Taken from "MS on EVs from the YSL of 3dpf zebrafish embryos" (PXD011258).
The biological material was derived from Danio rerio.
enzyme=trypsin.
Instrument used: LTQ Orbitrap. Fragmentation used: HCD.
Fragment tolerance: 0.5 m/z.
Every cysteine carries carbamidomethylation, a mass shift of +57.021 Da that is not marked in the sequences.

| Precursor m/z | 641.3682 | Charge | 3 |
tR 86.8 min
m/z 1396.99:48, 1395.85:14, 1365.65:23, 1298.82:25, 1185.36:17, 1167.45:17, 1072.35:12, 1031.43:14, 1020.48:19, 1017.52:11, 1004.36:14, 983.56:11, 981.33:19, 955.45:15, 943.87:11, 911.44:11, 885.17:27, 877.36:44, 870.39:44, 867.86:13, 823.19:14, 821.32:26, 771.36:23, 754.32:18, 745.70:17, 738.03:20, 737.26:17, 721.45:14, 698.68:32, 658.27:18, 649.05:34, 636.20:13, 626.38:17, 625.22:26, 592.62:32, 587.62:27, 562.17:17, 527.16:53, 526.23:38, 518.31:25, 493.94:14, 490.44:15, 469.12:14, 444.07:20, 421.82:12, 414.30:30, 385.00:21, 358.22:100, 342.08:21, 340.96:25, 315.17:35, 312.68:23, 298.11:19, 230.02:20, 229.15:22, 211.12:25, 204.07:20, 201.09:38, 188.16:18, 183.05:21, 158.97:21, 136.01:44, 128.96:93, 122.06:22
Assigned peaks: 358.22 = y3 +PNK; 526.23 = y5 +PA; 625.22 = y6 +V; 1298.82 = y11; 1395.85 = y12 +P; 698.68 = y12++; 315.17 = b3 +KAD; 527.16 = b5 +IV; 312.68 = b6++ +P; 649.05 = b11++; 1396.99 = b12 +V; 128.96 = y1-H2O; 721.45 = y7-NH3; 183.05 = b2-NH3; 298.11 = b3-NH3; 136.01 = Y immonium
Matches:
  KADIVPIFYHLVPAPNK	0.99
Modified residues: none
Monoisotopic mass: 1921.0826 Da
Mass error: +0.1 ppm
Explained intensity: 39%
Bond coverage: 6 of 16
From protein: Tripeptidyl-peptidase 2 (tpp2, A0A8M1RJV2)
Residues: 984-1000
Precursor neutral mass: 1921.083 Da
Order not fixed by the main ion series: K1-D3, I4-V5, I7-L11, P13-A14, P15-K17